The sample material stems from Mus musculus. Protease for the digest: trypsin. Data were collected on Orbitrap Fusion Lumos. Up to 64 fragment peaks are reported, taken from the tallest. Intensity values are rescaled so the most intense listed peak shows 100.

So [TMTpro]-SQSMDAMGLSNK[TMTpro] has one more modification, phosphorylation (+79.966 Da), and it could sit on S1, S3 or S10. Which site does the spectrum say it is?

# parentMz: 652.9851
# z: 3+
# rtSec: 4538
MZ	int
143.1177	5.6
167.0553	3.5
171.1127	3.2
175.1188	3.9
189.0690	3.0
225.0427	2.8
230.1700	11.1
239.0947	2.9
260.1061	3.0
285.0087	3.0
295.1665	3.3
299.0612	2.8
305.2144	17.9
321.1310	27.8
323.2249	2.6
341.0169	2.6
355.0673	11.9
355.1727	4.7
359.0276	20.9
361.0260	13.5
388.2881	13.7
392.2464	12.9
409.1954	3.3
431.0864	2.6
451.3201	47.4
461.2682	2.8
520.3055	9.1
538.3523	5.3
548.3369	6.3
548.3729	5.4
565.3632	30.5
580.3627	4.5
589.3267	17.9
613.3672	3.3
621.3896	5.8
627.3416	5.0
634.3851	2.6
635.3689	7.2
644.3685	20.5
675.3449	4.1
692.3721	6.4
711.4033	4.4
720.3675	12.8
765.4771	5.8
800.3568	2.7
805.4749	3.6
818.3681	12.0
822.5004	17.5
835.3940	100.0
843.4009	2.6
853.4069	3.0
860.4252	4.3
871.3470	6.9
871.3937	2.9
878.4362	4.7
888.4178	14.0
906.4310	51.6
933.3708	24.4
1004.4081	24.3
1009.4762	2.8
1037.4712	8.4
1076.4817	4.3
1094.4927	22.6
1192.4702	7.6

There is a fit between b1 at 392.2464 and b2 at 520.3055 and S3, and none between b1 at 392.2464 and b2 at 520.3055 and S1. Judged by y5 at 822.5004, b5 at 933.3708 and b6 at 1004.4081, the fit is to S3 and not to S10. It sits on S3: [TMTpro]-SQS[Phospho]MDAMGLSNK[TMTpro].

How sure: almost certain
Annotation:
b5-H3PO4 835.3940
b6-H3PO4 906.4310
y1 451.3201
y2 565.3632
b5 933.3708
b6 1004.4081
b8-H3PO4 1094.4927
tag ion 305.2144
b3-H3PO4 589.3267
y5 822.5004
b1 392.2464
b4-H3PO4 720.3675
b2 520.3055
b7-H3PO4 1037.4712
b8 1192.4702
y3-NH3 635.3689
y2-NH3 548.3369
y4 765.4771
internal-GL-CO 143.1177
y5-NH3 805.4749
internal-GL 171.1127
internal-AMG 260.1061
internal-MG 189.0690
y3-H2O 634.3851